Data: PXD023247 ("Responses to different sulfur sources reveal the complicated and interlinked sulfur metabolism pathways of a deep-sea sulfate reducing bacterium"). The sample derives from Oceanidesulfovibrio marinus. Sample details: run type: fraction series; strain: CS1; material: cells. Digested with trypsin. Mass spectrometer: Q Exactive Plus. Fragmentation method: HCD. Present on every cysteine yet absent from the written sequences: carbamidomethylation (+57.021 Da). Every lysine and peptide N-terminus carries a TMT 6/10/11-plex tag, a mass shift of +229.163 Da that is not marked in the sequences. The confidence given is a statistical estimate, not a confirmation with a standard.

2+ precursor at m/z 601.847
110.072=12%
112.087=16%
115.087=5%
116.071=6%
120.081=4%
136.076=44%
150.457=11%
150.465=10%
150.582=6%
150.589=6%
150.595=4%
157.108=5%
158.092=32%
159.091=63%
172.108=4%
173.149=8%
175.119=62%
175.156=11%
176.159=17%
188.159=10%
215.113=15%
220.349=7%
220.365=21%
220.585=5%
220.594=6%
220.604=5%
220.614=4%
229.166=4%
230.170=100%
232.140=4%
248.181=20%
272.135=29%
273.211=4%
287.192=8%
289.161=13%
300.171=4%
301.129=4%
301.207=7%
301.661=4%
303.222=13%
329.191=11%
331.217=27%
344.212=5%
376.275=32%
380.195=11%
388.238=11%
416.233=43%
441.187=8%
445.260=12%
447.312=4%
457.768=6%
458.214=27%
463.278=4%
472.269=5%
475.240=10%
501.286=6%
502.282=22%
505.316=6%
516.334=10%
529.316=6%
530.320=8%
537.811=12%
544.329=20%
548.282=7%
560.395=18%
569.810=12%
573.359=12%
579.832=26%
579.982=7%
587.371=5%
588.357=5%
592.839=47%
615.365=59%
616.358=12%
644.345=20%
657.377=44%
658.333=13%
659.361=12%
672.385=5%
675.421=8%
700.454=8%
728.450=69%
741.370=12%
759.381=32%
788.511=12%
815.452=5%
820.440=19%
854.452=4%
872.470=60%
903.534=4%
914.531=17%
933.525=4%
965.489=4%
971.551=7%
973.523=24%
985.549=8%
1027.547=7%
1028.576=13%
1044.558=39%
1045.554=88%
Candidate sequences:
1. TGGVALWGGR - 0.99
Monoisotopic mass: 1201.6770 Da | Share of listed intensity explained: 46% | Bond coverage: 9 of 9 | Organism: Oceanidesulfovibrio marinus
Peak labels: 175.119 = y1 +R | 232.140 = y2 +G | 289.161 = y3 +G | 475.240 = y4 +W | 659.361 = y6 +AL | 815.452 = y8 +GV | 872.470 = y9 +G | 331.217 = b1 +T | 388.238 = b2 +G | 445.260 = b3 +G | 544.329 = b4 +V | 615.365 = b5 +A | 728.450 = b6 +L | 914.531 = b7 +W | 971.551 = b8 +G | 1028.576 = b9 +G | 157.108 = y1-H2O | 158.092 = y1-NH3 | 215.113 = y2-NH3 | 272.135 = y3-NH3 | 458.214 = y4-NH3 | 303.222 = a1 | 516.334 = a4 | 587.371 = a5 | 700.454 = a6 | 592.839 = precursor-H2O^2+ | 301.129 = int(WGG) | 112.087 = Imm-R-NH3 | 159.091 = Imm-W | 230.170 = tag ion